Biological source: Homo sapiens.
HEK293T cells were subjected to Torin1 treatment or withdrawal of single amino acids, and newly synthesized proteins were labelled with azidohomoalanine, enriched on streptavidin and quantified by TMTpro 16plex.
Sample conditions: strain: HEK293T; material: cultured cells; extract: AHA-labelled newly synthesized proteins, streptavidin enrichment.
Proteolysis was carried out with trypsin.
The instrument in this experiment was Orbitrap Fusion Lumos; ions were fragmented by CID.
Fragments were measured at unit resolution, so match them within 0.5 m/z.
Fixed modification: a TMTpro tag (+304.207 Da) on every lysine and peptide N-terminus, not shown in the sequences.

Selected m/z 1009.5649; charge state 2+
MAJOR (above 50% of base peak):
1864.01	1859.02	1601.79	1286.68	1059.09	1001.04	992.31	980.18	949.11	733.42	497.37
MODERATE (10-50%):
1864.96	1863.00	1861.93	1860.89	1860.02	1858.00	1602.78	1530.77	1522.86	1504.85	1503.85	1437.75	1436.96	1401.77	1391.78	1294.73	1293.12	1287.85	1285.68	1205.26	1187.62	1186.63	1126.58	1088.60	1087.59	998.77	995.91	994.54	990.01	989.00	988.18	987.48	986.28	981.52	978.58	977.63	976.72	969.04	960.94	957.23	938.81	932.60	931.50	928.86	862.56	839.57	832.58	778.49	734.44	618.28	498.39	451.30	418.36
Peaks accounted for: 497.37 y4, 839.57 y7, 986.28 y8, 1087.59 y9, 1186.63 y10, 1285.68 y11, 418.36 b1, 618.28 b3, 733.42 b4, 832.58 b5, 931.50 b6, 1391.78 b10-NH3, 1503.85 b11-H2O, 1001.04 prec-H2O^2, 498.39 y4 isotope, 734.44 b4 isotope, 932.60 b6 isotope, 987.48 y8 isotope, 1088.60 y9 isotope
Call: LAEDVVTFQTLPPQR
ID confidence: 99%
Elemental formula: C85[13C]7H149N21[15N]2O27; Calculated mass: 2017.1169 Da; Precursor mass error: -0.8 ppm; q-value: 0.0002; Residues whose order the peaks leave open: A2-E3, Q9-L11, P12-R15